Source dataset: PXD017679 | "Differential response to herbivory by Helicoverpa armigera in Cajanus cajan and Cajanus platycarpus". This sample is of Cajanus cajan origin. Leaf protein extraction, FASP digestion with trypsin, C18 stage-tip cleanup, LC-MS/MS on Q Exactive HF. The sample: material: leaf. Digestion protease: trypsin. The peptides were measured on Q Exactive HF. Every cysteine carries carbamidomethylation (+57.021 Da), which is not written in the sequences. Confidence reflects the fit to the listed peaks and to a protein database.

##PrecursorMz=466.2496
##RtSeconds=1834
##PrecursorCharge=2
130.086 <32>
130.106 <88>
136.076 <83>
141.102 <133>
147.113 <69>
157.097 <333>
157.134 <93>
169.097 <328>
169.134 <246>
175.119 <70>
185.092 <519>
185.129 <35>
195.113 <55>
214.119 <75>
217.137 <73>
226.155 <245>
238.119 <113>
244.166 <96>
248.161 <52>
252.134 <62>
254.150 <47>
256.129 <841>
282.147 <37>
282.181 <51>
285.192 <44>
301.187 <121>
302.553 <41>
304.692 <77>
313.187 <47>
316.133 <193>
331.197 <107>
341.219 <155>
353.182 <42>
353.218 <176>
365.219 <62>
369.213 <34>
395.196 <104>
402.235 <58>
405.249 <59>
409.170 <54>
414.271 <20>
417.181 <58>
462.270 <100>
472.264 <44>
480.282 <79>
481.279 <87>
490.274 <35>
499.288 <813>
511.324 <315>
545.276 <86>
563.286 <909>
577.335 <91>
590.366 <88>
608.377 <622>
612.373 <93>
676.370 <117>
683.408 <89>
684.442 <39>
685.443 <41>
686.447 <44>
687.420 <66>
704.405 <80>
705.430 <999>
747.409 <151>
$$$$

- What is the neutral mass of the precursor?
  It comes to 930.485 Da, via (m/z − 1.00728) × 2.

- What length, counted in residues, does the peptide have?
  9 residues.

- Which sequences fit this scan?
  SPAIPAM(ox)TK
P(correct): 99%

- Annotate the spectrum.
  147.113  y1
248.161  y2
395.196  y3
563.286  y5
282.147  y5^2
676.370  y6
747.409  y7
185.092  b2
256.129  b3
369.213  b4
130.086  y1-NH3
331.197  y3-CH4SO
402.235  y4-CH4SO
499.288  y5-CH4SO
545.276  y5-H2O
612.373  y6-CH4SO
683.408  y7-CH4SO
238.119  b3-H2O
157.097  a2
341.219  a4
282.181  int PAI
316.133  int PAM(ox)
353.218  int AIPA
417.181  int PAM(ox)T